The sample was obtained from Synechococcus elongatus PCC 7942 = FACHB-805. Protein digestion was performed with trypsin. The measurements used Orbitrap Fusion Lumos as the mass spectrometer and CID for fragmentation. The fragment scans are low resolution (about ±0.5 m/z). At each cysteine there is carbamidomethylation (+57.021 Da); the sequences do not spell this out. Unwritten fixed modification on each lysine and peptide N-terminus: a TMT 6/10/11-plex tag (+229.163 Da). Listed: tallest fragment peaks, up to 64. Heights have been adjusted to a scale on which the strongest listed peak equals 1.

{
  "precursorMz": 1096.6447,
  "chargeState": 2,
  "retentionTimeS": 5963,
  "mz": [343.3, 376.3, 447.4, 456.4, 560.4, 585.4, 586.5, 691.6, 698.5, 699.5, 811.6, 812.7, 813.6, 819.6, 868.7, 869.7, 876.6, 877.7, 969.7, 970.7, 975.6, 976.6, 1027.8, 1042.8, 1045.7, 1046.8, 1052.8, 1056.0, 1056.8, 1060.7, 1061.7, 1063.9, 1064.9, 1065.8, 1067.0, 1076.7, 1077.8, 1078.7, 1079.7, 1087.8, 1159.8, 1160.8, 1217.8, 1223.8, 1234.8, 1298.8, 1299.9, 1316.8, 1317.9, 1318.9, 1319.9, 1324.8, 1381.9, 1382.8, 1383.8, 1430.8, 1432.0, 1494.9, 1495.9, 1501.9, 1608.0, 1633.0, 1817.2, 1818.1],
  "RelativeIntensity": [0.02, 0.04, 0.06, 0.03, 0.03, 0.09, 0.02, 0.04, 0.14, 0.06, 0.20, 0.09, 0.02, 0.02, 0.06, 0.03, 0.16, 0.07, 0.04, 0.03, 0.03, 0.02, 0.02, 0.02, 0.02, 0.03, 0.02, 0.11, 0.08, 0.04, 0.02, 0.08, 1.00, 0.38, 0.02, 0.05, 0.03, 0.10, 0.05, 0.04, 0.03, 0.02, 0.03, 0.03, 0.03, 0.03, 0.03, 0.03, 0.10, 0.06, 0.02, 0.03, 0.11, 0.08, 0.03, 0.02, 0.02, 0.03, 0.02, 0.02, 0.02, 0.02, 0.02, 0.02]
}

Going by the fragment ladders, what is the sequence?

A precursor at m/z 1096.6447 with charge 2+ means a neutral mass of 2191.275 Da.

Take water plus a proton (19.018) as the start and read the y series from the C-terminus:
y1 376.3: +357.3 = K(+229.16)
y2 447.4: +71.1 = A
y3 560.4: +113.0 = L/I
y4 691.6: +131.2 = M
y5 819.6: +128.0 = Q
y6 876.6: +57.0 = G
y7 975.6: +99.0 = V
y8 1076.7: +101.1 = T
y9 1223.8: +147.1 = a mass that would fit F, or M(+15.99)
y10 1324.8: +101.0 = T
y11 1381.9: +57.1 = G
y12 1494.9: +113.0 = L/I
y13 1608.0: +113.1 = L/I
Step from the final y ion to the whole peptide (MH+): 584.3 = residues not identified by this step

b series, read from the N-terminus, starting from a proton (1.007):
b1 343.3: +342.3 = L/I with the terminal +229.16
b2 456.4: +113.1 = L/I
b3 585.4: +129.0 = E
b4 698.5: +113.1 = L/I
b5 811.6: +113.1 = L/I
b6 868.7: +57.1 = G
b7 969.7: +101.0 = T
b9 1217.8: +248.1 = a gap that could be F + T, or M(+15.99) + T
b10 1316.8: +99.0 = V
b12 1501.9: +185.1 = a gap that could be A + N, or G + Q
b13 1633.0: +131.1 = M
b15 1817.2: +184.2 = a gap that could be A + L/I, or P + S
The gap from the last b ion to the whole peptide (MH+, less water) is 357.1, which corresponds to K(+229.16)

Sequence with mass gaps: LLELLGT(147.1 Da)TVGQMLAK. Each L may be isoleucine.

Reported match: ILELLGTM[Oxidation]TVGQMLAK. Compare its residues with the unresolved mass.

M[Oxidation] accounts for the 147.1 gap (calc. 147.035).
Calculated mass 2191.273 Da; observed 2191.275 Da.

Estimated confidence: 0.99
Peak annotations: {"b1": 343.3, "y1": 376.3, "y2": 447.4, "b2": 456.4, "y3": 560.4, "b3": 585.4, "b3 M+1": 586.5, "y4": 691.6, "b4": 698.5, "b4 M+1": 699.5, "b5": 811.6, "b5 M+1": 812.7, "y5": 819.6, "b6": 868.7, "b6 M+1": 869.7, "y6": 876.6, "y6 M+1": 877.7, "b7": 969.7, "b7 M+1": 970.7, "y7": 975.6, "y7 M+1": 976.6, "y8": 1076.7, "y8 M+1": 1077.8, "p-H2O²⁺": 1087.8, "b9": 1217.8, "y9": 1223.8, "b10-H2O": 1298.8, "b10": 1316.8, "y10": 1324.8, "y11": 1381.9, "y11 M+1": 1382.8, "y12": 1494.9, "y12 M+1": 1495.9, "b12": 1501.9, "y13": 1608.0, "b13": 1633.0, "b15": 1817.2, "b15 M+1": 1818.1}